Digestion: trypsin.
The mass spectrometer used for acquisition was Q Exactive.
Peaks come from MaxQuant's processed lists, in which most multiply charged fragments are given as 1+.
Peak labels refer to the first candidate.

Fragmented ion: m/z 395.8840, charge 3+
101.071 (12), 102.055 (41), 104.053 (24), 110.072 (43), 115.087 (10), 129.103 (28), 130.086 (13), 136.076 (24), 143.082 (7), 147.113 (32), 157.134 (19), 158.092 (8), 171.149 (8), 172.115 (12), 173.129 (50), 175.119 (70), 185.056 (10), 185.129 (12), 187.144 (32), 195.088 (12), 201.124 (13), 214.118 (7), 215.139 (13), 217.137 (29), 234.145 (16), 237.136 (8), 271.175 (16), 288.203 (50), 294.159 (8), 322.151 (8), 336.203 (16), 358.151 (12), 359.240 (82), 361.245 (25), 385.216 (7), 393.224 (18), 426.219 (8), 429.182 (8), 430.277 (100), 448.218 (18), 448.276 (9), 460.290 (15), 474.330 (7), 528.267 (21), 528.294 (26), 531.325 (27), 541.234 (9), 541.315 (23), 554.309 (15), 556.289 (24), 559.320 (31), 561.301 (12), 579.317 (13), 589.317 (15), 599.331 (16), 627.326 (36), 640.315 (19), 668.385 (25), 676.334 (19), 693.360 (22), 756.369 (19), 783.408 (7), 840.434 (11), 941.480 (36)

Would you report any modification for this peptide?
No, there is none to report.

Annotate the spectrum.
y1 +R = 175.119 | y2 +I = 288.203 | y3 +A = 359.240 | y4 +A = 430.277 | y5 +E = 559.320 | b3 +VVH = 336.203 | b4 +G = 393.224 | b5 +Y = 556.289 | b6 +A = 627.326 | b7 +E = 756.369 | y1-NH3 = 158.092 | y2-NH3 = 271.175 | y5-H2O = 541.315 | a2 = 171.149 | a5 = 528.294 | a6 = 599.331 | AA-CO internal = 115.087 | AA internal = 143.082 | AI-CO internal = 157.134 | AI internal = 185.129 | HG internal = 195.088 | VH internal = 237.136 | VHG internal = 294.159 | HGY internal = 358.151 | Imm-E = 102.055 | Imm-H = 110.072 | Imm-Y = 136.076

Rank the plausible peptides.
VVHGYAEAAIR
Chance of being right: 99%

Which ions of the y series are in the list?
y1, y2, y3, y4 and y5.

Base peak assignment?
That peak, m/z 430.277, is y4: the last 4 residues (AAIR), charge 1+.

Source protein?
glutamine--tRNA ligase (Tb09.160.3730, Q38F32), residues 561 to 571.